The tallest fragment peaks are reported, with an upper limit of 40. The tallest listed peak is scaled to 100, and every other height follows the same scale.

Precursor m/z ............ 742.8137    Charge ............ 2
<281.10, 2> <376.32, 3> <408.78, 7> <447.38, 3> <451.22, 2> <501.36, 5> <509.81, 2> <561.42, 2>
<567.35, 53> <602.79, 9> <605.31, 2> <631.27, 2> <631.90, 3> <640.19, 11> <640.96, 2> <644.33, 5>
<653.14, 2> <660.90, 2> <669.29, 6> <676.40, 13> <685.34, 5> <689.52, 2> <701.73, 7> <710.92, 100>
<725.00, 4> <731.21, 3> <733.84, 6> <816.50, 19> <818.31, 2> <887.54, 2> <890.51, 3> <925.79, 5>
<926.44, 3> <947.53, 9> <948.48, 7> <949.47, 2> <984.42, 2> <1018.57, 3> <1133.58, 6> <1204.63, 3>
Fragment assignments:
281.10,y2
408.78,b5++
501.36,b2
509.81,b7++
567.35,b8++
602.79,b9++
669.29,y6
676.40,b10++
733.84,prec-H2O++
816.50,b5
887.54,b6
984.42,y9
1018.57,b7
1133.58,b8
1204.63,b9
Ranking:
  (tmt)-RDAEDAMDAM(ox)D 0.99
Elemental formula: C54[13C]4H94N15[15N]O25S2 | Error: +0.4 ppm | Intensity explained: 42% | Neutral mass: 1483.613 Da

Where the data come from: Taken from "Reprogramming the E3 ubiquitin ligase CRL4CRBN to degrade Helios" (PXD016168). Sampled organism(s): Homo sapiens. Conditions of this sample: run type: fraction series; strain: Jurkat; material: cells; health: T-cell acute lymphoblastic leukemia cell line; time: 4 hours; tmt channels: vehicle (DMSO) x3, ALV1 1 µM, ALV2 1 µM; fraction: 23. Digested with trypsin. How were the spectra acquired? On Orbitrap Fusion Lumos, using CID. Fragment tolerance: 0.5 m/z.